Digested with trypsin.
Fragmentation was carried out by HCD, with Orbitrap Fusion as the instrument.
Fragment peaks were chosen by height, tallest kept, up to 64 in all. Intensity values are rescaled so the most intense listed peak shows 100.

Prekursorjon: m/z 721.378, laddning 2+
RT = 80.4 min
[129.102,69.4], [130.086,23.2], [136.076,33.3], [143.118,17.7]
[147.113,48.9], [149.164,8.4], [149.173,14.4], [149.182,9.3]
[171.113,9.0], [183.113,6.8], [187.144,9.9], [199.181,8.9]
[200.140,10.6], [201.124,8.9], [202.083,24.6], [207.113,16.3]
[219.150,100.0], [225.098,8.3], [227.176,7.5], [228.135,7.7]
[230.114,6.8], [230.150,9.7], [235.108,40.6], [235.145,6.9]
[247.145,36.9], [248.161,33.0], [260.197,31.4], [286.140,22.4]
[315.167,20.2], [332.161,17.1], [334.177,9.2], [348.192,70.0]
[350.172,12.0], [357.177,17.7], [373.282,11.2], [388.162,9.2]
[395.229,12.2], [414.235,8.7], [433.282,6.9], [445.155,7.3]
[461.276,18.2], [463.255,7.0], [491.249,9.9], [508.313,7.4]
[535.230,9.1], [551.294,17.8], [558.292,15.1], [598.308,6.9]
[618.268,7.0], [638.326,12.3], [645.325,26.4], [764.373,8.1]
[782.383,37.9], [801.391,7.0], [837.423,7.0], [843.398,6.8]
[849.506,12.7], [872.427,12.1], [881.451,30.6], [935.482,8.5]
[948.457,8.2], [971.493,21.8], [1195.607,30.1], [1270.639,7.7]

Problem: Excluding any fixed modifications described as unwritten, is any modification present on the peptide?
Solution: The answer is no.

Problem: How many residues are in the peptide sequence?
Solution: The peptide has 12 residues.

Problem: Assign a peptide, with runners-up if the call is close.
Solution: FVSNIVHSYFTK
Confidence in the match: 99%
Runners-up: none close

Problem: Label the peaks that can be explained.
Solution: 147.113 = y1, 248.161 = y2, 395.229 = y3, 558.292 = y4, 645.325 = y5, 782.383 = y6, 881.451 = y7, 1195.607 = y10, 598.308 = y10++, 247.145 = b2, 334.177 = b3, 129.102 = y1-H2O, 130.086 = y1-NH3, 230.150 = y2-H2O, 764.373 = y6-H2O, 219.150 = a2, 315.167 = int. SNI, 388.162 = int. HSY, 414.235 = int. VSNI, 535.230 = int. HSYF, 136.076 = immonium Y

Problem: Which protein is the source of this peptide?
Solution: Glycoprotein (HMPREF0397_0485, D5RBA0), residues 281 to 292.

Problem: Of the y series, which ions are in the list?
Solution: y1, y2, y3, y4, y5, y6, y7 and y10.

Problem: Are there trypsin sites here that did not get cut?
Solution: No missed cleavages.

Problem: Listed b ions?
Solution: b2 and b3.